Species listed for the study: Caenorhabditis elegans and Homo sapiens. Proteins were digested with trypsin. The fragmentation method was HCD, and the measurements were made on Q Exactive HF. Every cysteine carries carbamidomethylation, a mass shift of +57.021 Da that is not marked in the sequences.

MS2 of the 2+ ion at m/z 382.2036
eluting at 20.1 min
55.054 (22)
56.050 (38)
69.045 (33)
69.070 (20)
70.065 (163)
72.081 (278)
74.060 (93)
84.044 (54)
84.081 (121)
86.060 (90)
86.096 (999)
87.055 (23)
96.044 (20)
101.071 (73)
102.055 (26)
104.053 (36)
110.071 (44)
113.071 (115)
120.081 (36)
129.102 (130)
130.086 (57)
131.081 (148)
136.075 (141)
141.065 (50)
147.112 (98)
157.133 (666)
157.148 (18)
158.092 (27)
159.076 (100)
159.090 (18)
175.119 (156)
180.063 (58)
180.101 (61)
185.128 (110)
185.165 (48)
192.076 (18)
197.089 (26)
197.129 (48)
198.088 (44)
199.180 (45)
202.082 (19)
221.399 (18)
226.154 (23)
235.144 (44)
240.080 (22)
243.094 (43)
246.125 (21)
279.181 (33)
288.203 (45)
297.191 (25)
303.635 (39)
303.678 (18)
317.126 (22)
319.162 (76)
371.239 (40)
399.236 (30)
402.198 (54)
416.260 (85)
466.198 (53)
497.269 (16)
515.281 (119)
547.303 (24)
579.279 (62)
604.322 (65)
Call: AILM[Oxidation]GDK
Chance of being right: 98%
Next best: none
PTMs: oxidation on M4 | Molecular formula: C32H58N8O11S | Monoisotopic mass: 762.3946 Da | Precursor error: -2.5 ppm | Intensity explained: 48% | Neutral mass: 762.393 Da
Ions assigned:
- K-NH3 immonium, 84.081
- L/I immonium, 86.096
- M immonium, 104.053
- y1-H2O, 129.102
- y1-NH3, 130.086
- y1, 147.112
- a2, 157.133
- b2, 185.128
- y3, 319.162
- y4-CH4SO, 402.198
- y4, 466.198
- y5-CH4SO, 515.281
- y5, 579.279